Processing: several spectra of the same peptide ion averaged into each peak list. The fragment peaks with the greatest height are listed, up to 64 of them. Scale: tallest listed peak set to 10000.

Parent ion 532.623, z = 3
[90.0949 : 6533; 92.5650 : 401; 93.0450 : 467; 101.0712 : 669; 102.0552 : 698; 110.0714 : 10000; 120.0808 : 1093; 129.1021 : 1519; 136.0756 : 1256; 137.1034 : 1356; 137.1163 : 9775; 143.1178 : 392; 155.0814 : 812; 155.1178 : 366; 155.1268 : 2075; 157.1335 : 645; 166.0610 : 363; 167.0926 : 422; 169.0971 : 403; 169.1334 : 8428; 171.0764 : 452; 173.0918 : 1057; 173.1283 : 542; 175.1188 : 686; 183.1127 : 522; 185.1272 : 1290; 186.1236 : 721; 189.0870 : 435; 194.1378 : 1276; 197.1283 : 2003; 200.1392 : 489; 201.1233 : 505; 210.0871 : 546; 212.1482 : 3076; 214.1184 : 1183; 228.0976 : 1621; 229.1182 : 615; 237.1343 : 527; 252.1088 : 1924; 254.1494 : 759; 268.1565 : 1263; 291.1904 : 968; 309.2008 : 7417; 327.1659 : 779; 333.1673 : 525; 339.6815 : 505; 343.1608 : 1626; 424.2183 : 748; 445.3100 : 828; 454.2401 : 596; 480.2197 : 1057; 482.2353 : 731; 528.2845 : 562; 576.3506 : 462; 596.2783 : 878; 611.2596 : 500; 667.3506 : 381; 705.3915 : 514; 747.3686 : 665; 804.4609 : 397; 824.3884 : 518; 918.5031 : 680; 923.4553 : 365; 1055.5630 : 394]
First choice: PVGSTVHNVEMK[Label:13C(6)15N(2)]PGK[Label:13C(6)15N(2)]
Estimated confidence: very high
Monoisotopic mass: 1594.8472 Da
Share of listed intensity explained: 70%
Fragment matches:
102.06: imm. E
110.07: imm. H
137.12: y1-H2O
155.08: internal PG
155.13: y1
169.13: a2
171.08: internal ST-H2O
173.13: internal TV-CO
183.11: internal TV-H2O
186.12: internal NV-CO
189.09: internal ST
194.14: y2-H2O
197.13: b2
201.12: internal TV
212.15: y2
214.12: internal NV
229.12: internal VE
237.13: internal VH
252.11: internal HN
254.15: b3
268.16: internal MK[Label:13C(6)15N(2)]
291.19: y3-H2O
309.20: y3
339.68: b7^2+
343.16: internal NVE
424.22: b5-H2O
445.31: y4
480.22: internal HNVE
528.28: y9^2+
576.35: y5
705.39: y6
804.46: y7
918.50: y8
1055.56: y9

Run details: The biological source of the sample is Escherichia coli. Which fragmentation method? HCD.